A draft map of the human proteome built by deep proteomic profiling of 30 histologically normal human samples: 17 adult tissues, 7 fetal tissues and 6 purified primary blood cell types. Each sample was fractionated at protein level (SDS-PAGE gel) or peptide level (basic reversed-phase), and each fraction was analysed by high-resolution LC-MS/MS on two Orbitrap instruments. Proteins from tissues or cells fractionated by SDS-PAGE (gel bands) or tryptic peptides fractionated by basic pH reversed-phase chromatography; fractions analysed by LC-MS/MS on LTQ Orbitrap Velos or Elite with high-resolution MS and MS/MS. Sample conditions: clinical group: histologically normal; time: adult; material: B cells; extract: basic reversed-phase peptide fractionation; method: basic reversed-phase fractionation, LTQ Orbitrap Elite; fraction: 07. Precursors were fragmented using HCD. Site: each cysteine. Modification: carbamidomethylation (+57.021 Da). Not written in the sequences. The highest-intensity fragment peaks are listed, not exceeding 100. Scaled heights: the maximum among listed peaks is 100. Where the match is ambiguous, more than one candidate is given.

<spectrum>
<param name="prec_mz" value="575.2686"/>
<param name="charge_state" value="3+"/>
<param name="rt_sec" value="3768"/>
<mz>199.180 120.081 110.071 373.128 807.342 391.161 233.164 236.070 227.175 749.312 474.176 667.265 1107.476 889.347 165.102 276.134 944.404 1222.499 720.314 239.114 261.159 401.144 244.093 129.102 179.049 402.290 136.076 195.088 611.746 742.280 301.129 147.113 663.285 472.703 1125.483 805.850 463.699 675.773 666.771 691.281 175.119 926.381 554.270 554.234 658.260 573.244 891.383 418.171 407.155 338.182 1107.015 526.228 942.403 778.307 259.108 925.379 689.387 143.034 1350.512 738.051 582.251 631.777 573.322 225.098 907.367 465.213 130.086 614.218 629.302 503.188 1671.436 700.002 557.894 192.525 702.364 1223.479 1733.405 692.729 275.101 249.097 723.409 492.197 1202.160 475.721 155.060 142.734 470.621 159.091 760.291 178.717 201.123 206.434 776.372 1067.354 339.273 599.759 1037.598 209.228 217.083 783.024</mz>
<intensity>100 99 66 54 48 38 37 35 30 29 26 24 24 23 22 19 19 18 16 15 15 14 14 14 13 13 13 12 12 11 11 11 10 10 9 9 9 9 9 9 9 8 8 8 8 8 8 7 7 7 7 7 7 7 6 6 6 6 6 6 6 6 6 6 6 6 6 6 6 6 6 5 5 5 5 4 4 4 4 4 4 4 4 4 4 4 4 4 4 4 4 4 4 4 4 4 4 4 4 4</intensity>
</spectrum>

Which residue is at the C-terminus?
It is cysteine (C).

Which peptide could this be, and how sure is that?
ILFQDYHSFVTHGC
Match probability: 99%

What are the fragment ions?
Imm-H at 110.071; Imm-F at 120.081; Imm-Y at 136.076; y1 at 179.049; int. HG at 195.088; a2 at 199.180; int. VT at 201.123; int. HS at 225.098; b2 at 227.175; int. LF-CO at 233.164; y2 at 236.070; int. TH at 239.114; int. QD at 244.093; int. LF at 261.159; int. FQ at 276.134; int. YH at 301.129; int. VTH at 338.182; y3 at 373.128; int. FQD at 391.161; int. QDY at 407.155; y8-H2O²⁺ at 463.699; y8²⁺ at 472.703; y4 at 474.176; int. DYHS at 503.188; y9²⁺ at 554.234; y5 at 573.244; y10²⁺ at 611.746; y11-H2O²⁺ at 666.771; y11-NH3²⁺ at 667.265; y11²⁺ at 675.773; y6 at 720.314; y12²⁺ at 749.312; y13²⁺ at 805.850; y7 at 807.342; y8-H2O at 926.381; y8 at 944.404; y9 at 1107.476; y10 at 1222.499

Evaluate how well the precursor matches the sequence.
Using the theoretical m/z of 575.2681, one obtains an error of +0.9 ppm.

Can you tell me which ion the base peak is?
Identity of m/z 199.180: a2 - the first 2 residues (IL), charge 1+, minus CO.